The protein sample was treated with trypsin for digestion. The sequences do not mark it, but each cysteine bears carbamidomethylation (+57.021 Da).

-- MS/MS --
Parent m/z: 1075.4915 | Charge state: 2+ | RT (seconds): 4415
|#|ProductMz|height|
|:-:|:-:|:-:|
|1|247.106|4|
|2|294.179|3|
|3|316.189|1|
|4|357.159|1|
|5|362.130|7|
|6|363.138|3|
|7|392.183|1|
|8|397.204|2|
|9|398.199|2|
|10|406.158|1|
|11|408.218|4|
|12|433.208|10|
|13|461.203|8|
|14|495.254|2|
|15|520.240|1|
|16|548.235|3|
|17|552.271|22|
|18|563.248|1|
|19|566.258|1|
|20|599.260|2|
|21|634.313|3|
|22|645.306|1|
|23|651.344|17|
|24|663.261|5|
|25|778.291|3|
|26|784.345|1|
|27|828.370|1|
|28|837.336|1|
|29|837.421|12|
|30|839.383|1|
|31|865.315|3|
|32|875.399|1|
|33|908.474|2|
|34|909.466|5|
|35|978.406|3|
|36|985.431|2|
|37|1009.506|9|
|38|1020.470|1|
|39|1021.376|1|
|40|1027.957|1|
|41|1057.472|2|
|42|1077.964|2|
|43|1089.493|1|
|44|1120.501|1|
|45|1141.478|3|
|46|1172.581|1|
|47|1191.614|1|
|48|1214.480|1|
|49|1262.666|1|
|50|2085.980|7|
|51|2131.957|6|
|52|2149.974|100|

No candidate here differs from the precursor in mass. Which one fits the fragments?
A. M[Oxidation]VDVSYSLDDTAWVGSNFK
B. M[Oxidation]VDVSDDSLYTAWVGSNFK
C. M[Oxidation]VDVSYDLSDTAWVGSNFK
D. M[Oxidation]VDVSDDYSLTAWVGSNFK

B, sequence M[Oxidation]VDVSDDSLYTAWVGSNFK.

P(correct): 0.99
Annotation:
ion	m/z
b2	247.106
y2	294.179
b3	362.130
b4-64	397.204
y3	408.218
a4	433.208
b4	461.203
y4	495.254
a5	520.240
b5	548.235
y5	552.271
b6-64	599.260
y6-17	634.313
y6	651.344
b6	663.261
b7	778.291
y7	837.421
b8	865.315
b9	978.406
y9	1009.506
b10	1141.478
y10	1172.581
precursor	2149.974